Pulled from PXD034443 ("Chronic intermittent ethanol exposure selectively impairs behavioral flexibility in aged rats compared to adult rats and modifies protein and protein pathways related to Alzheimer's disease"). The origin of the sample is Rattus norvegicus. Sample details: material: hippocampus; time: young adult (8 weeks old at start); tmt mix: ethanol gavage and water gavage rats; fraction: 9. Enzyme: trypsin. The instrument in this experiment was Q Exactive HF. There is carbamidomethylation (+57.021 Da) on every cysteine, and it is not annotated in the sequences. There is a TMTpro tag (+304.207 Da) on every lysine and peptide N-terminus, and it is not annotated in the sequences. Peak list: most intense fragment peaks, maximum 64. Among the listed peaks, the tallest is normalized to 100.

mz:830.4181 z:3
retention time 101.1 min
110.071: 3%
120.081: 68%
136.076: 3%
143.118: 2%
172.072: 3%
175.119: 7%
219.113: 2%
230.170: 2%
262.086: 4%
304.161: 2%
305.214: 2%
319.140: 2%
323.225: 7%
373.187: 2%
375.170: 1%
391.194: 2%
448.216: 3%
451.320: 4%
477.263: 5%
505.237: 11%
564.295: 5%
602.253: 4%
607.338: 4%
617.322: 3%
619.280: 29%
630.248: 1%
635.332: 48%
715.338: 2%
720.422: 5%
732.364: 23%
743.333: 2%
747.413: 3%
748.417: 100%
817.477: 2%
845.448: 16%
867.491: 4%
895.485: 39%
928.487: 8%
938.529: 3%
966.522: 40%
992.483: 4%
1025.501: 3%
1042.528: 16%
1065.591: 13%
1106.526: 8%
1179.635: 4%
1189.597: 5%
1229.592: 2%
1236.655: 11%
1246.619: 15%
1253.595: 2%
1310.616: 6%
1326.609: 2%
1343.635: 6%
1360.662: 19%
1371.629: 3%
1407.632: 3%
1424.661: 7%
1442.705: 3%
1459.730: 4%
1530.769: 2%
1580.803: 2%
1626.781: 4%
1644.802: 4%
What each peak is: b5 at 748.417; immonium F at 120.081; b4 at 635.332; b7 at 966.522; b6 at 895.485; y6 at 619.280; y7 at 732.364; y13-CH4SO at 1360.662; y8 at 845.448; y10-CH4SO at 1042.528; y12-CH4SO at 1246.619; b8 at 1065.591; y5 at 505.237; b10 at 1236.655; y10 at 1106.526; y9-CH4SO at 928.487; y13 at 1424.661; y1 at 175.119; y12 at 1310.616; a5 at 720.422; y11-CH4SO at 1189.597; b2 at 477.263; b3 at 564.295; a6 at 867.491; y9 at 992.483; b13-H2O at 1626.781; y14-CH4SO at 1459.730; y6-NH3 at 602.253; b9 at 1179.635; a4 at 607.338; b13 at 1644.802; int NM(+15.99) at 262.086; a7 at 938.529; b4-H2O at 617.322; y13-NH3 at 1407.632; int NG at 172.072; y4 at 448.216; y11 at 1253.595; int NGF at 319.140; int FA at 219.113; cleaved tag at 305.214; y7-NH3 at 715.338; y15-CH4SO at 1530.769; b13-CH4SO at 1580.803; y3 at 391.194; y3-H2O at 373.187; y2 at 304.161; int NM(+15.99)L at 375.170
Match: GDSALFAVNGFNM(+15.99)LINGGSER (near certain)
Precursor mass error: -0.7 ppm | Matched intensity: 93% | Bond coverage: 19 of 20 | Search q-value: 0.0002 | Species: Rattus norvegicus | Order not shown by the fragments: G1-D2